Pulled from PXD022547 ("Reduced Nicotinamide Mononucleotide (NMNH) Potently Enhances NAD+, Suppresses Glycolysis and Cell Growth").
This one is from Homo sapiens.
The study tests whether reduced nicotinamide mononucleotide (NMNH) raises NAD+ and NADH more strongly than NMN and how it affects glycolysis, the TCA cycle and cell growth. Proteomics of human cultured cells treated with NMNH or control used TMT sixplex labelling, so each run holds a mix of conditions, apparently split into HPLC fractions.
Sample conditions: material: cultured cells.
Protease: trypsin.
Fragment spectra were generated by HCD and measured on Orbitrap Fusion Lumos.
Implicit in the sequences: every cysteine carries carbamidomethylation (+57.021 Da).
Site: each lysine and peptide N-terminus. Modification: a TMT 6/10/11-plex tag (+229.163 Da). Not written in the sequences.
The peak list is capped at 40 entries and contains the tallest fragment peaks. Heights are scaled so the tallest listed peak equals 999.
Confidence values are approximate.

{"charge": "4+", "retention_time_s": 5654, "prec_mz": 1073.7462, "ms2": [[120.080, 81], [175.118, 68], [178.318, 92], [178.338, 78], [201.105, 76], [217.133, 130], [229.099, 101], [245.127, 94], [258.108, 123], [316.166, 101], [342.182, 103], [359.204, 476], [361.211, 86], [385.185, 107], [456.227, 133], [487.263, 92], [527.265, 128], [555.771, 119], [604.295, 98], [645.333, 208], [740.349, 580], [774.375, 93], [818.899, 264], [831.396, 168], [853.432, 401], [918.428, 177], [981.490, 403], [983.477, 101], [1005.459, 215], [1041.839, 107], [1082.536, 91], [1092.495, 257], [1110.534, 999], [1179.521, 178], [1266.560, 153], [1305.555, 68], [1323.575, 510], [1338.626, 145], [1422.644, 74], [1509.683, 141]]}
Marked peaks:
mz,ion
175.118,y1 +R
359.204,y3 +PS
487.263,y4 +Q
645.333,y6 +GT
774.375,y7 +E
831.396,y8 +G
918.428,y9 +S
1005.459,y10 +S
1092.495,y11 +S
1179.521,y12 +S
1266.560,y13 +S
1323.575,y14 +G
1422.644,y15 +V
1509.683,y16 +S
361.211,b1 +M
740.349,b4 +YTD
853.432,b5 +I
981.490,b6 +Q
1110.534,b7 +E
1338.626,b9 +PM
245.127,y2-NH3
1305.555,y14-H2O
1082.536,a7
201.105,int PM-CO
229.099,int PM
258.108,int QE
316.166,int PFA
342.182,int PML
385.185,int NAAQ
456.227,int PMLN
527.265,int PMLNA
120.080,immonium F
Interpretation: MYTDIQEPMLNAAQEQFGGNPFASVGSSSSSGEGTQPSR
Assignment confidence: high, 99%
Cleavages seen: 20 of 38
Protein: Ubiquilin-2 (UBQLN2, Q9UHD9)
Taxon: Homo sapiens
Order not shown by the fragments: Y2-D4, P8-M9, L10-A23, G34-T35, P37-S38